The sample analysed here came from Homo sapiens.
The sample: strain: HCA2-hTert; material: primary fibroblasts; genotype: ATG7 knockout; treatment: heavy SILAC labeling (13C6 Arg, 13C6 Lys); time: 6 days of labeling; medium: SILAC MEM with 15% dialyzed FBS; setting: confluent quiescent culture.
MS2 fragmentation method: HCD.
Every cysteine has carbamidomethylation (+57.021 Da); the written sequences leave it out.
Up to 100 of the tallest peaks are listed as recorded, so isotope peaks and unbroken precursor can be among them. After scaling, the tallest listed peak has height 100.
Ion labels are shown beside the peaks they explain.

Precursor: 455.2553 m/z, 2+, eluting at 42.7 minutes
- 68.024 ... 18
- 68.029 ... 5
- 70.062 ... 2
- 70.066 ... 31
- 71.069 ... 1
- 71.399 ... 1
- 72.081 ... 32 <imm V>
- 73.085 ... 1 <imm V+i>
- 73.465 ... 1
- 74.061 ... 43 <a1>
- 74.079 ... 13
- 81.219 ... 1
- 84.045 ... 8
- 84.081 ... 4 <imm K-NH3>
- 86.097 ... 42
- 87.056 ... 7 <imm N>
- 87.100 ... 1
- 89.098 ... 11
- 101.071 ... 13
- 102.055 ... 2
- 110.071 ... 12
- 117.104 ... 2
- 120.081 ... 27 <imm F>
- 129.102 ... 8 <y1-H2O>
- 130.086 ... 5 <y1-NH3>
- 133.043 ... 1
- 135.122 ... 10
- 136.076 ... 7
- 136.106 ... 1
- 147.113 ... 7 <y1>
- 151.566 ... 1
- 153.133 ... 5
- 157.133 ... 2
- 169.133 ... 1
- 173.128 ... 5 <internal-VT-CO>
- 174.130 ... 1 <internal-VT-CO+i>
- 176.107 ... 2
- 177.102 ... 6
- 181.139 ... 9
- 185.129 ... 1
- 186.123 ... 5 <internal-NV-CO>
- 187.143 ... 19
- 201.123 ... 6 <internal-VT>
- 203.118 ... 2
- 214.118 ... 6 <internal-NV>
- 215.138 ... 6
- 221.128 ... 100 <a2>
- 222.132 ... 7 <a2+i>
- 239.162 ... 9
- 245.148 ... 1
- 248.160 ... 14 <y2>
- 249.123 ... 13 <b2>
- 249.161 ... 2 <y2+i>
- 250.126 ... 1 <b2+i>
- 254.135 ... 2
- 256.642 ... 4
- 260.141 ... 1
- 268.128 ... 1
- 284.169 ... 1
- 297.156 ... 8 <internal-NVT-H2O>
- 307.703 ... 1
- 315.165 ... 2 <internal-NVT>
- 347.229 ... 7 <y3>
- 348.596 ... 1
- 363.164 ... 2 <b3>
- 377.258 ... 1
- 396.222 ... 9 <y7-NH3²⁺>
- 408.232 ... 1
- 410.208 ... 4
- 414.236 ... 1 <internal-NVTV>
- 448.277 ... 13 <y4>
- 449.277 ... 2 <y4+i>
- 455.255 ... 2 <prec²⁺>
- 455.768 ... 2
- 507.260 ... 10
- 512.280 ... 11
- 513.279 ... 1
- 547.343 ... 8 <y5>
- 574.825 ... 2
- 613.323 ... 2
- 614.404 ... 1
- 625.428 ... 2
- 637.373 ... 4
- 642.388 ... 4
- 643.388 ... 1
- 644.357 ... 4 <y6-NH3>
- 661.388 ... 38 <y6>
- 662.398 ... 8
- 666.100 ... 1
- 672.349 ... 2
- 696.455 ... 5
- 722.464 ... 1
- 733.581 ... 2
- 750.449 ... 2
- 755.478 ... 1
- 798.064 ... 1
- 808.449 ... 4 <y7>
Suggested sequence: TFNVTVTK
Probability: 0.99
Elemental formula: C41H68N10O13; Monoisotopic mass: 908.4967 Da; Explained intensity: 55%; Protein: Profilin-1 (PFN1, P07737); Neutral mass: 908.496 Da; Order taken from the database: none